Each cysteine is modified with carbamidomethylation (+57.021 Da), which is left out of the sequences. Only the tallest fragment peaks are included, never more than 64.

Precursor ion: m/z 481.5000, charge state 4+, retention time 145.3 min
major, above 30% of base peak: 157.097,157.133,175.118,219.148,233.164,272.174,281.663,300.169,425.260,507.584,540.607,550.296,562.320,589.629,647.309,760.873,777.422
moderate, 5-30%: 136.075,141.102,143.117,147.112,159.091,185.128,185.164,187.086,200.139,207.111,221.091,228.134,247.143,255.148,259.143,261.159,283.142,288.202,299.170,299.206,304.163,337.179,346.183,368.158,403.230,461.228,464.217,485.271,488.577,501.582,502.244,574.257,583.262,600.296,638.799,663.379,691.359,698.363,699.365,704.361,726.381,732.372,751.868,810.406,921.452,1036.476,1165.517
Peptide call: [+43.0058]-LFVGGIKEDTEEHHLR
Assignment confidence: possible
Not ruled out: [+43.0058]-IFVGGIKEDTEEHHLR (possible)
Annotation, assuming the first: y1 at 175.118, y2 at 288.202, y3 at 425.260, y4 at 562.320, y4 2+ at 281.663, y5 at 691.359, y5 2+ at 346.183, y7 at 921.452, y7 2+ at 461.228, y8 at 1036.476, y9 at 1165.517, y9 2+ at 583.262, y10 2+ at 647.309, y12 3+ at 488.577, y13 2+ at 760.873, y13 3+ at 507.584, y14 2+ at 810.406, y14 3+ at 540.607, y15 3+ at 589.629, b1 at 157.097, b2 at 304.163, b3 at 403.230, y5-H2O 2+ at 337.179, y9-H2O 2+ at 574.257, y10-NH3 2+ at 638.799, y13-H2O 2+ at 751.868, int. FV-CO at 219.148, int. GGI at 228.134, int. FV at 247.143, int. GIK at 299.206

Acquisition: Sample species: Homo sapiens. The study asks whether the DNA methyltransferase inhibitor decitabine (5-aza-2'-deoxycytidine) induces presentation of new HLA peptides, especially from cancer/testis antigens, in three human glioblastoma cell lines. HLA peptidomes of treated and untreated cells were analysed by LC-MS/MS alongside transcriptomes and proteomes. Recorded for this sample: material: glioblastoma cell line cells. Fragment ions were generated by HCD.